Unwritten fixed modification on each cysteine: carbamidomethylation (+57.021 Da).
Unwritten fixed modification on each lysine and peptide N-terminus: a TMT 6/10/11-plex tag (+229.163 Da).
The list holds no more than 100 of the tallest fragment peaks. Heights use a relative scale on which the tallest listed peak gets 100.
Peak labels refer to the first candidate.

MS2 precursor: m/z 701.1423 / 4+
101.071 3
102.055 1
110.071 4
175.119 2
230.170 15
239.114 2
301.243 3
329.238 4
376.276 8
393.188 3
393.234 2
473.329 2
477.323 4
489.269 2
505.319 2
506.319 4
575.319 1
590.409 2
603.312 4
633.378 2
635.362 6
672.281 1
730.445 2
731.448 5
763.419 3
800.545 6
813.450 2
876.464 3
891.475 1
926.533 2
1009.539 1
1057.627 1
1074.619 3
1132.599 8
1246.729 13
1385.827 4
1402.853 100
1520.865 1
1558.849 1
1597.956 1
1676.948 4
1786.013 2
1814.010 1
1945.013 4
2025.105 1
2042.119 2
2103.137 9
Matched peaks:
imm(Q): 101.07
imm(E): 102.06
imm(H): 110.07
whole tag: 230.17
y1: 376.28
b1: 393.23
y2: 505.32
b2: 506.32
y3: 633.38
b3: 635.36
b4: 763.42
y5: 876.46
b5: 891.48
Leading candidate: YLEQQEGQLKHLDQQEK
Confidence: highly likely, 90%
Runners-up: none
Elemental formula: C115[13C]12H204N29[15N]3O38; Intensity explained: 21%; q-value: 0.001; Organism: Homo sapiens; Order taken from the database: E6-L12, D13-Q14

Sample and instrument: organism=Homo sapiens. The sample: material: esophageal biopsy; multiplexed: Barrett's esophagus, paired adjacent normal and non-Barrett's control biopsies. Cleavage enzyme: trypsin. The data come from Q Exactive HF-X. The software merged each recognised isotope cluster into one peak at charge 1.